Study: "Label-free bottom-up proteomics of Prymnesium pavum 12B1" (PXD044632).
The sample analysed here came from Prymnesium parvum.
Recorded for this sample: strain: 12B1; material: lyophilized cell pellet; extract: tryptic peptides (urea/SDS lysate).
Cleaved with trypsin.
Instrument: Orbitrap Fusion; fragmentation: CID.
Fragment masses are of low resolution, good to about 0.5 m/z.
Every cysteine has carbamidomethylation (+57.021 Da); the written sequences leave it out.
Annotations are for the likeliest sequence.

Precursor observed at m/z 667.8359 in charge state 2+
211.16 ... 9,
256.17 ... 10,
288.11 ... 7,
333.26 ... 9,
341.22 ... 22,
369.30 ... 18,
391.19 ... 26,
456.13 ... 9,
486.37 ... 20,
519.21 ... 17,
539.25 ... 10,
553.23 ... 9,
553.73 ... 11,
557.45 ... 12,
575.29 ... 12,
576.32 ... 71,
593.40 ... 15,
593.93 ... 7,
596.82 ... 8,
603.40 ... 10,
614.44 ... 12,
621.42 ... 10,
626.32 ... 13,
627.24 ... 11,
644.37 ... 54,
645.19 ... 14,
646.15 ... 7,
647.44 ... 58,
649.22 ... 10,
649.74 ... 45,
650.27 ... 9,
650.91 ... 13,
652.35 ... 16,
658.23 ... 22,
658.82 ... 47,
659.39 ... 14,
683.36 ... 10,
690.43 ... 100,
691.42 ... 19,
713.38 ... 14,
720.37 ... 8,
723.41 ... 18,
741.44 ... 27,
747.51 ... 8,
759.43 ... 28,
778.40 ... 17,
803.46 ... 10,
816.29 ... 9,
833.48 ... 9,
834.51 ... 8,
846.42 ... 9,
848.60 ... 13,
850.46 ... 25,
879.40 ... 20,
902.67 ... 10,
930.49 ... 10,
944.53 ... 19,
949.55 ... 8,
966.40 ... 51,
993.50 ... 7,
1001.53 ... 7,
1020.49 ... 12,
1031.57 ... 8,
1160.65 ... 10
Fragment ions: 256.17 [b3]; 341.22 [a4]; 369.30 [b4]; 391.19 [y3]; 519.21 [y4]; 539.25 [b6-H2O]; 557.45 [b6]; 576.32 [y5]; 596.82 [y11++]; 647.44 [y6]; 658.82 [prec-H2O++]; 741.44 [b8-H2O]; 759.43 [b8]; 778.40 [y7]; 879.40 [y8]; 944.53 [b10]; 966.40 [y9]; 1031.57 [b11]; 1160.65 [b12]
Proposed sequence: AALLSTMAGQSER, probability 99%
Modified residues: none; Chemical formula: C54H95N17O20S; Precursor error: -6.6 ppm; Explained intensity: 41%; From protein: 3-deoxy-7-phosphoheptulonate synthase (AB1Y20_003649, A0AB34J583); Organism: Prymnesium parvum